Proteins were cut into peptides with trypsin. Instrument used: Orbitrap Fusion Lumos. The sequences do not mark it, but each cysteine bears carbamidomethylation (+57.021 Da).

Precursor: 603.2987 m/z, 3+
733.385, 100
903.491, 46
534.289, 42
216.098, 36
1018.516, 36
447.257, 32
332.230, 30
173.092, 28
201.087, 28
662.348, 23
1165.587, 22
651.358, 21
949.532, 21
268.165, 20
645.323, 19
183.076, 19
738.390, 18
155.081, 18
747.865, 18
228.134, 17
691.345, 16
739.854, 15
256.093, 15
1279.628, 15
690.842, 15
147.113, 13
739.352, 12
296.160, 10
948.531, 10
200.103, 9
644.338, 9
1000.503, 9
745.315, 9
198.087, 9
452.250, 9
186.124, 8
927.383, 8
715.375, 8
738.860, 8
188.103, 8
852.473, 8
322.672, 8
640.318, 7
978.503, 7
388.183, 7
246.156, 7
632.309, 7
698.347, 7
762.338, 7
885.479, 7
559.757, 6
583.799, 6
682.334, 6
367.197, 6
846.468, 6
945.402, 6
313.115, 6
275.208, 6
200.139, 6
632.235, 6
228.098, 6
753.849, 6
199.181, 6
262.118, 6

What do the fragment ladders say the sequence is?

The precursor appears at m/z 603.2987 with charge 3+; its neutral mass is 1806.874 Da.

y ions read from the C-terminal end; the starting point is water plus a proton (19.018):
y1 147.113: +128.095 = K
y2 275.208: +128.095 = K
y3 332.230: +57.022 = G
y4 447.257: +115.027 = maybe D
y5 534.289: +87.032 = S
y6 662.348: +128.059 = Q
y7 733.385: +71.037 = A
y8 846.468: +113.083 = L/I
y9 903.491: +57.023 = G
y10 1018.516: +115.025 = D
y11 1165.587: +147.071 = F
y12 1279.628: +114.041 = N
Between the last y ion and the whole peptide (MH+): 528.25 = a gap that this step does not resolve

What the steps support is <528.25>NFDGLAQS<115.027>GKK; they leave the rest open. L stands for leucine or isoleucine, which have the same mass.

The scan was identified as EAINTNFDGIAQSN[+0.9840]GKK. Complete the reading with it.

Gap 528.25 -> EAINT (528.254)
Gap 115.027 -> N[+0.9840] (115.027)
Peptide mass: 1806.875 Da (calculated).

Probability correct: 0.99
Fragment matches:
147.113 → y1+ +K
275.208 → y2+ +K
332.230 → y3+ +G
447.257 → y4+ +N[+0.9840]
534.289 → y5+ +S
662.348 → y6+ +Q
733.385 → y7+ +A
367.197 → y7++
846.468 → y8+ +I
903.491 → y9+ +G
452.250 → y9++
1018.516 → y10+ +D
1165.587 → y11+ +F
1279.628 → y12+ +N
640.318 → y12++
690.842 → y13++ +T
747.865 → y14++ +N
201.087 → b2+ +EA
644.338 → y6-H2O+
645.323 → y6-NH3+
322.672 → y6-H2O++
715.375 → y7-H2O+
885.479 → y9-H2O+
1000.503 → y10-H2O+
682.334 → y13-NH3++
738.860 → y14-H2O++
739.352 → y14-NH3++
183.076 → b2-H2O+
296.160 → b3-H2O+
945.402 → b9-NH3+
173.092 → a2+
186.124 → internal-GK
188.103 → internal-NT-CO
198.087 → internal-NT-H2O
200.103 → internal-AQ
200.139 → internal-IN-CO
216.098 → internal-NT
228.134 → internal-IN
262.118 → internal-NF
388.183 → internal-SN[+0.9840]GK
691.345 → y13++ isotope
739.854 → y14-NH3++ isotope